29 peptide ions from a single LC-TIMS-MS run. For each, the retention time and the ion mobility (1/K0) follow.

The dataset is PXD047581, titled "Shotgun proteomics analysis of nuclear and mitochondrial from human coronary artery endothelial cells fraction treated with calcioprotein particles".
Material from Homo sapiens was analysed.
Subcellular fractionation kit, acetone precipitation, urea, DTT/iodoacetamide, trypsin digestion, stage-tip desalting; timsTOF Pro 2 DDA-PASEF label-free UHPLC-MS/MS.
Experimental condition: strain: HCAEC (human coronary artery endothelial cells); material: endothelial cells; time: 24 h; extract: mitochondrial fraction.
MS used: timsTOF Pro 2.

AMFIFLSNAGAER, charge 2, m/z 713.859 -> 1/K0 0.989, RT 42.0 min
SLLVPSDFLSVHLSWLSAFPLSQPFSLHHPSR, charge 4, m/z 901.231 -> 1/K0 1.055, RT 52.8 min
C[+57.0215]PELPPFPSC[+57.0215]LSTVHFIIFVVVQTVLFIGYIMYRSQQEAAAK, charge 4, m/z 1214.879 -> 1/K0 1.239, RT 54.9 min
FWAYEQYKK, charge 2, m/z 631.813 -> 1/K0 0.947, RT 17.5 min
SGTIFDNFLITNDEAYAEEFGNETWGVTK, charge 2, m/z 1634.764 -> 1/K0 1.449, RT 52.4 min
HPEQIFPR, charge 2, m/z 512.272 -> 1/K0 0.830, RT 12.5 min
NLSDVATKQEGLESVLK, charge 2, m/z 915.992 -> 1/K0 1.123, RT 30.7 min
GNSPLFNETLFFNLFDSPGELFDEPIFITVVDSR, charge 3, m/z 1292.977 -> 1/K0 1.168, RT 54.6 min
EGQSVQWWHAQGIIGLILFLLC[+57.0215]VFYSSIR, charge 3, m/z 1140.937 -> 1/K0 1.139, RT 54.8 min
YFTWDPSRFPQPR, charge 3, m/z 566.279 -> 1/K0 0.805, RT 34.8 min
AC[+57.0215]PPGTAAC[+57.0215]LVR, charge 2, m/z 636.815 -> 1/K0 0.918, RT 17.0 min
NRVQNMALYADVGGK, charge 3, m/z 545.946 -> 1/K0 0.810, RT 20.1 min
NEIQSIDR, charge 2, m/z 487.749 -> 1/K0 0.800, RT 11.0 min
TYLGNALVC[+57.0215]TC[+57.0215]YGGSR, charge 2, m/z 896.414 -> 1/K0 1.079, RT 29.6 min
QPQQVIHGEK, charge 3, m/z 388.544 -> 1/K0 0.698, RT 7.5 min
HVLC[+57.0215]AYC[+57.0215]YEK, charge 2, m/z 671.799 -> 1/K0 0.943, RT 12.8 min
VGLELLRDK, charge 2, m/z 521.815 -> 1/K0 0.872, RT 26.1 min
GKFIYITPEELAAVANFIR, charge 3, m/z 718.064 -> 1/K0 0.976, RT 51.8 min
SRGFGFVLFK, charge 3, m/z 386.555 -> 1/K0 0.718, RT 35.4 min
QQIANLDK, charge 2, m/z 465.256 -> 1/K0 0.793, RT 10.6 min
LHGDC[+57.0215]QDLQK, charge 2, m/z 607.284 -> 1/K0 0.896, RT 7.7 min
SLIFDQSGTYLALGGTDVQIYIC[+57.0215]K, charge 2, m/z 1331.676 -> 1/K0 1.349, RT 50.9 min
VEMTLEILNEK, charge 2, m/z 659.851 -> 1/K0 0.959, RT 37.4 min
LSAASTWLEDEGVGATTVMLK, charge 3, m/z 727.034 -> 1/K0 0.970, RT 46.1 min
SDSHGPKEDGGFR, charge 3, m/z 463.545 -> 1/K0 0.766, RT 7.4 min
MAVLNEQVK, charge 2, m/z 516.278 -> 1/K0 0.834, RT 17.6 min
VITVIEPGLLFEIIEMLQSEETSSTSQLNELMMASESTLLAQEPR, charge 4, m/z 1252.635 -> 1/K0 1.352, RT 54.7 min
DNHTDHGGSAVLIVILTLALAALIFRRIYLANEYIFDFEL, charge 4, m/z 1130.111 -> 1/K0 1.071, RT 54.8 min
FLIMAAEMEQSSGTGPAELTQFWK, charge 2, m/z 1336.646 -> 1/K0 1.333, RT 51.5 min